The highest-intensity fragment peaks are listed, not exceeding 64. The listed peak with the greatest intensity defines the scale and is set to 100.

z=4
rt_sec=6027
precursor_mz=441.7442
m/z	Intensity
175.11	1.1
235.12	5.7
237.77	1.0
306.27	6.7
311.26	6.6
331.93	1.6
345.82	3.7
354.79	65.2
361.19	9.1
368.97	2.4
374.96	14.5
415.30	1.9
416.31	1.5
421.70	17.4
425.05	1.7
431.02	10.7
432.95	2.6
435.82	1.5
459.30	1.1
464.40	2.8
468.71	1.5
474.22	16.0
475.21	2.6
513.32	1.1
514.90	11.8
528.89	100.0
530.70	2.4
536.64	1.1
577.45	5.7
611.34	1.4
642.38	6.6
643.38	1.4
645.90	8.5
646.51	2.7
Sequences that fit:
  [TMT6plex]-LGLEEREPHLGER - high, 99%
Mods: a TMT 6/10/11-plex tag on the N-terminus | Formula: C73[13C]4H127N22[15N]O24 | Theoretical neutral mass: 1762.9529 Da | Bonds covered: 6 of 12 | Protein: Nicotinate phosphoribosyltransferase (Naprt, Q6XQN1) | Measured neutral mass: 1762.948 Da | Cleavage: one end was not made by the enzyme
Explained peaks: 361.19 (y3), 474.22 (y4), 306.27 (y5++), 354.79 (y6++), 374.96 (y9+++), 642.38 (b4), 464.40 (b6++), 528.89 (b7++), 577.45 (b8++), 645.90 (b9++), 431.02 (b9+++), 345.82 (y6-H2O++), 475.21 (y4 isotope), 643.38 (b4 isotope)

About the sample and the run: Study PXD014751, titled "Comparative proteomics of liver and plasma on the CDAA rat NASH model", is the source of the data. Sample from Rattus norvegicus. The sample: strain: Han Wistar (RjHan:WI); time: 12 weeks on diet; diet: CDAA and CSAA animals mixed in one TMT plex. Proteolytic enzyme: trypsin. Recorded with CID fragmentation (instrument: Orbitrap Fusion Lumos). The fragment scans are low resolution (about ±0.5 m/z).